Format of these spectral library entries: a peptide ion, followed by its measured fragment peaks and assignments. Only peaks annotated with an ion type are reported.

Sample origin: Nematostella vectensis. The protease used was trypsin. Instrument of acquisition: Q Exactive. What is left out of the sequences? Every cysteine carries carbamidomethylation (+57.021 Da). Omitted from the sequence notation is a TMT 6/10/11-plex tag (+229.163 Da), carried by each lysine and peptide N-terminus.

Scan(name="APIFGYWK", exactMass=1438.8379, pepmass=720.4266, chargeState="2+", mz=np.array([120.080,136.075,159.091,230.169,273.211,301.206,376.274,398.258,483.347,511.342,562.352,658.410,715.430,725.414,782.437,878.490,929.504,1042.584,1139.639]), RelativeIntensity=np.array([14,7,10,100,30,40,31,4,5,6,16,4,4,6,14,5,16,3,29]), annotation=["imm. F","imm. Y","imm. W","intact tag","a1","b1","y1","b2","a3","b3","y2","b4","b5","y3","y4","b6","y5","y6","y7"])
Est. probability: 99%